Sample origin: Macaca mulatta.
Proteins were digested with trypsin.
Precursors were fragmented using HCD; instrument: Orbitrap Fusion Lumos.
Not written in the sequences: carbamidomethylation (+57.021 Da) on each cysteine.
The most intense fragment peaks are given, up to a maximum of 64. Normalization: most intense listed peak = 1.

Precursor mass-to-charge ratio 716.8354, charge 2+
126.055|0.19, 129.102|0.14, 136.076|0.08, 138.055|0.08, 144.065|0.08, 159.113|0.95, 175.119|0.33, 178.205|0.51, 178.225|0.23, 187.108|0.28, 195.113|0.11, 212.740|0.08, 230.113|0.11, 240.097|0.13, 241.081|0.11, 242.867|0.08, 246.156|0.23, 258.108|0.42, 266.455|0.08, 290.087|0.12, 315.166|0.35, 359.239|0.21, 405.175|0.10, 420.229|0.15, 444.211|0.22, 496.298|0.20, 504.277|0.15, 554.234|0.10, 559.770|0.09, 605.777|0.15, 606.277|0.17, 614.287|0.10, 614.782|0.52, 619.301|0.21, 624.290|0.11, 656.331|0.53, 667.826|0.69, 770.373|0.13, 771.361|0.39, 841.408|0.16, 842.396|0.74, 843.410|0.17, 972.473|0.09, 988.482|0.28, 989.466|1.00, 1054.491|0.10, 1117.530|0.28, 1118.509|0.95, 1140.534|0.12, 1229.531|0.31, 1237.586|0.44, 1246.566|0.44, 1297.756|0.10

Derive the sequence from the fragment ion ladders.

Charge 2+ and m/z 716.8354 put the neutral mass of the precursor at 1431.656 Da.

y-ion ladder, read starting at the C-terminus, from H2O plus a proton (19.018):
y1 175.119: +156.101 = R
y2 246.156: +71.037 = A
y3 359.239: +113.083 = L/I
y4 496.298: +137.059 = H
y5 656.331: +160.033 = C(+57.02)
y6 771.361: +115.030 = a mass that would fit D
y7 842.396: +71.035 = A
y8 989.466: +147.070 = F
y9 1118.509: +129.043 = E
y10 1246.566: +128.057 = Q
From the last y ion up to MH+: 186.10 = possibly W, or S + V (order not shown)

b ladder, read from the N-terminal end, beginning with a proton (1.007):
b2 187.108: +186.101 = possibly S + V (order not shown)
b3 315.166: +128.058 = Q
b4 444.211: +129.045 = E

These singly charged ions give only part of the sequence: [gap 186.101]QEFA[gap 115.030]CHLAR. Leu and Ile weigh the same, so both are written L.

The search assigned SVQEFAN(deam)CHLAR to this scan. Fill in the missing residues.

186.101 Da is SV, whose residues add up to 186.100.
115.030 Da is N(deam), whose residues add up to 115.027.
Calculated mass 1431.656 Da; observed 1431.656 Da.

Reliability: 98%
Matched peaks: a2 at 159.11 | y1 at 175.12 | b2 at 187.11 | int QE-28 at 230.11 | int QE-18 at 240.10 | y2 at 246.16 | int QE at 258.11 | b3 at 315.17 | y3 at 359.24 | int QEF at 405.18 | b4 at 444.21 | y4 at 496.30 | y10-18^2+ at 614.78 | y5 at 656.33 | y6 at 771.36 | y7 at 842.40 | y8 at 989.47 | y9 at 1118.51 | y10-17 at 1229.53 | y10 at 1246.57